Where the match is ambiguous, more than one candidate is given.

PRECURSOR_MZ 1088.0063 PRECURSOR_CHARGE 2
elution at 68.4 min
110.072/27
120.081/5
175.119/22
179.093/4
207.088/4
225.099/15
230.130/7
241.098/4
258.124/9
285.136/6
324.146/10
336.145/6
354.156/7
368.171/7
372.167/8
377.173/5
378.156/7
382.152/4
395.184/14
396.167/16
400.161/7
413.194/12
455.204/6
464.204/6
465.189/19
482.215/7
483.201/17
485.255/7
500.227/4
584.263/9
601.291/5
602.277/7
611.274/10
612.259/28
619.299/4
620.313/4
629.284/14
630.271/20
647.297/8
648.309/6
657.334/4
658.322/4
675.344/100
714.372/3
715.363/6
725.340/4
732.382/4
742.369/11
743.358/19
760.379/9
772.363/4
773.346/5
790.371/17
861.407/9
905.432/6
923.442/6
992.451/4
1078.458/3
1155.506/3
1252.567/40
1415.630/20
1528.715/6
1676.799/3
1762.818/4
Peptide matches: {"QFHSFIYPYMAN[Deamidated]GSLQDR": "99%"}
Modified residues: deamidation on N12 | Calculated mass: 2173.9891 Da | Mass error: +4.1 ppm | Bonds covered: 11 of 17 | Protein match: Interleukin-1 receptor-associated kinase-like 2 (IRAK2, O43187) | Protein's organism: Homo sapiens | Measured neutral mass: 2173.998 Da
Peak assignments:
675.344 → y_6
1252.567 → y_11
110.072 → imm H
175.119 → y_1
630.271 → b_5-NH3
1415.630 → y_12
743.358 → b_6-NH3
483.201 → b_4-NH3
790.371 → y_7
396.167 → b_3-NH3
225.099 → int HS
629.284 → b_5-H2O
395.184 → b_3-H2O
413.194 → b_3
742.369 → b_6-H2O
760.379 → b_6
258.124 → b_2-H2O
861.407 → y_8
647.297 → b_5
372.167 → int FHS
354.156 → int FHS-H2O
485.255 → int HSFI
482.215 → b_4-H2O
1528.715 → y_13
905.432 → b_7-H2O
285.136 → int FH
923.442 → b_7
601.291 → y_5-NH3
120.081 → imm F
773.346 → y_7-NH3
207.088 → int HS-H2O
992.451 → y_9
658.322 → y_6-NH3
1762.818 → y_15
500.227 → b_4
657.334 → y_6-H2O
772.363 → y_7-H2O
619.299 → a_5
732.382 → a_6
1155.506 → y_10

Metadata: The sample originates from Homo sapiens. The digestion used trypsin. Fragmentation was carried out by HCD.